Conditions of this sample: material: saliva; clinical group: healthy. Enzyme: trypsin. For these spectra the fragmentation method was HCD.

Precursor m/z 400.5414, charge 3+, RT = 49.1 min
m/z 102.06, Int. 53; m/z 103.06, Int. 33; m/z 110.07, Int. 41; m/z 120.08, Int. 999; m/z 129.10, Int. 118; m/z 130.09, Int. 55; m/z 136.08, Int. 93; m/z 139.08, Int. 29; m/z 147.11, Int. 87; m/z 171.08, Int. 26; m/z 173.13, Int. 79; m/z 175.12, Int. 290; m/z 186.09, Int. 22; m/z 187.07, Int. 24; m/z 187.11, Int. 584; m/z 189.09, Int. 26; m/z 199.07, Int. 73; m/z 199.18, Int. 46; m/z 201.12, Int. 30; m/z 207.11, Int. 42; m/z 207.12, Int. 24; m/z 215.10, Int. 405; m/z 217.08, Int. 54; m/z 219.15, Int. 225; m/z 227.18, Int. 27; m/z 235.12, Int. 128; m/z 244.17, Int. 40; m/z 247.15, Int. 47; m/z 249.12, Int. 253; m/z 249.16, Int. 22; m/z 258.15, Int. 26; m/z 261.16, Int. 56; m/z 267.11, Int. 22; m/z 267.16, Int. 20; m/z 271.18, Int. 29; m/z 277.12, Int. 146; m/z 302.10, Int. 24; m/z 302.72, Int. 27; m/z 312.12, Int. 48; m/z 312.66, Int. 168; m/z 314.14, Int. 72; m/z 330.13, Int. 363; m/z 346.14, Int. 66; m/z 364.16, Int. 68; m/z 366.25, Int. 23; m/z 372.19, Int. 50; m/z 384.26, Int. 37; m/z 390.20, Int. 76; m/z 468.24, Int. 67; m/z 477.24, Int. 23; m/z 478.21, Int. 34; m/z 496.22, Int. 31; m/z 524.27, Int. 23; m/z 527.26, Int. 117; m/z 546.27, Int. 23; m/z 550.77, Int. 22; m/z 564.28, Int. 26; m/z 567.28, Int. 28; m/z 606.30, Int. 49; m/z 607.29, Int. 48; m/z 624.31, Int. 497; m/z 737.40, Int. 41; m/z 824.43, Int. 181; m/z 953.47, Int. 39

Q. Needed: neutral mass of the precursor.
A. First m/z − 1.00728, then × 3: 1198.602 Da.

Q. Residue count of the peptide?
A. It has 10 residues.

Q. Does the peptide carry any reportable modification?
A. Yes. On the peptide: deamidation on Q3.

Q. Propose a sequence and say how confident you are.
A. VFQ[Deamidated]SLPHENK (confidence 99%)

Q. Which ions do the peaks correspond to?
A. 120.08 is immonium F | 624.31 is y5 | 249.12 is FQ[Deamidated]-28 internal | 219.15 is a2 | 824.43 is y7 | 312.66 is y5(2+) | 277.12 is FQ[Deamidated] internal | 235.12 is PH internal | 129.10 is y1-18 | 527.26 is y4 | 147.11 is y1 | 173.13 is SL-28 internal | 390.20 is y3 | 199.07 is Q[Deamidated]S-18 internal | 364.16 is PHE internal | 468.24 is y8-18(2+) | 261.16 is y2 | 130.09 is y1-17 | 217.08 is Q[Deamidated]S internal | 102.06 is immonium E | 372.19 is y3-18 | 606.30 is y5-18 | 607.29 is y5-17 | 247.15 is b2 | 110.07 is immonium H | 737.40 is y6 | 953.47 is y8 | 478.21 is PHEN internal | 201.12 is SL internal | 189.09 is Q[Deamidated]S-28 internal | 207.12 is PH-28 internal | 477.24 is y8(2+) | 550.77 is y9(2+) | 267.11 is HE internal

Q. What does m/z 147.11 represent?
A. The identity of the m/z 147.11 peak is y1: the last residue (K), charge 1+.

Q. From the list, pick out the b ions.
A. b2.

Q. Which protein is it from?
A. Cystatin-B (CSTB, P04080), residues 69 to 78.

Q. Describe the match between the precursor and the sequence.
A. Theoretical m/z = 400.5400, thus error = +3.4 ppm.